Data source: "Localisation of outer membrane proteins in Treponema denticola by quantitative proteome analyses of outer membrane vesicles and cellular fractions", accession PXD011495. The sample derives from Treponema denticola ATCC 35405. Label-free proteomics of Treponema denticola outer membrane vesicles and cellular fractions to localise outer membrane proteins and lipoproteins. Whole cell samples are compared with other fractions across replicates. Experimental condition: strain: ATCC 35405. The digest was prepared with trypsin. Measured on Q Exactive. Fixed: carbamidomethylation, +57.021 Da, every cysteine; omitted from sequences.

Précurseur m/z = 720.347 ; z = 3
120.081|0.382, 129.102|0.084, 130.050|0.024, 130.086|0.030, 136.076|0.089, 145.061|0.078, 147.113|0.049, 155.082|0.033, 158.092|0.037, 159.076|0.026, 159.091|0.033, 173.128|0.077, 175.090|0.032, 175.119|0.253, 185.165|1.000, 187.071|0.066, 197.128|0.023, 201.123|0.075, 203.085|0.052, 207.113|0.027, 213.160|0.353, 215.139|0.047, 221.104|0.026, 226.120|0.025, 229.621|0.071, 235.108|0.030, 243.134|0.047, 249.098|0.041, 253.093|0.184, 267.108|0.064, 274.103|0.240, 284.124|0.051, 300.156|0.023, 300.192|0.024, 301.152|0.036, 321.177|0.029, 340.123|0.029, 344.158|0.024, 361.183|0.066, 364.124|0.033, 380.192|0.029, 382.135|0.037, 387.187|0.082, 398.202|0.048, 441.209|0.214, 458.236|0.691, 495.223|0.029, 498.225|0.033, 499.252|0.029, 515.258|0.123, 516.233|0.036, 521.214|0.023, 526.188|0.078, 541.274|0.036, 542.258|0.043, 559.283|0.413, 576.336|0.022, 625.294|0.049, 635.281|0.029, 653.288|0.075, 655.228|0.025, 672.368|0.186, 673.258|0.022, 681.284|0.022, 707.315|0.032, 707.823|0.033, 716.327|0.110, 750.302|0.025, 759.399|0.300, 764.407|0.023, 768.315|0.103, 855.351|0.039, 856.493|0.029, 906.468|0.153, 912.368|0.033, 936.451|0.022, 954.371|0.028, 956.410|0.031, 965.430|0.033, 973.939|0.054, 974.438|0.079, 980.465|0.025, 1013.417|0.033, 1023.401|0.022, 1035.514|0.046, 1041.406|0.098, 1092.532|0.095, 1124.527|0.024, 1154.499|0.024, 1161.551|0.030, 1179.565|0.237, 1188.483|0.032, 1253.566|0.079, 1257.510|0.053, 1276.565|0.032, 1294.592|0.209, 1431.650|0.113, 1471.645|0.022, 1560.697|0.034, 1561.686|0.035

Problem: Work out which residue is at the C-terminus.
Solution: Arginine (R)

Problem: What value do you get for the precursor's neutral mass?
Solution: 2158.019 Da, calculated as (m/z − 1.00728) × 3.

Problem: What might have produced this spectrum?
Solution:
1. VLSGELEHDSGEFSITPGER | 0.99

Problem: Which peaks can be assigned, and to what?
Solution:
* 120.081 = immonium F
* 145.061 = int(SG)
* 155.082 = int(PG)
* 158.092 = y1-NH3
* 159.076 = int(GE-CO)
* 173.128 = int(LS-CO)
* 175.119 = y1
* 185.165 = a2
* 187.071 = int(GE)
* 197.128 = int(IT-H2O)
* 201.123 = int(LS)
* 207.113 = int(FS-CO)
* 213.160 = b2
* 215.139 = int(IT)
* 229.621 = y4^2+
* 235.108 = int(FS)
* 243.134 = int(EL)
* 249.098 = int(EH-H2O)
* 253.093 = int(HD)
* 267.108 = int(EH)
* 274.103 = int(SGE)
* 284.124 = int(PGE)
* 300.156 = int(GEL)
* 300.192 = b3
* 340.123 = int(HDS)
* 344.158 = y3-NH3
* 361.183 = y3
* 364.124 = int(EHD-H2O)
* 380.192 = int(LEH)
* 382.135 = int(EHD)
* 387.187 = int(LSGE)
* 441.209 = y4-NH3
* 458.236 = y4
* 495.223 = int(LEHD)
* 541.274 = y5-H2O
* 542.258 = y5-NH3
* 559.283 = y5
* 672.368 = y6
* 716.327 = y13^2+
* 759.399 = y7
* 906.468 = y8
* 965.430 = y18-NH3^2+
* 973.939 = y18^2+
* 974.438 = y18^2+ isotope
* 980.465 = b9
* 1035.514 = y9
* 1092.532 = y10
* 1124.527 = b11
* 1161.551 = y11-H2O
* 1179.565 = y11
* 1253.566 = b12
* 1294.592 = y12
* 1431.650 = y13
* 1560.697 = y14

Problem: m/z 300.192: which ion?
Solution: m/z 300.192, ion b3, the first 3 residues (VLS), charge 1+.

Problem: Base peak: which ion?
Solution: m/z 185.165 corresponds to a2, i.e. the first 2 residues (VL), charge 1+, minus CO.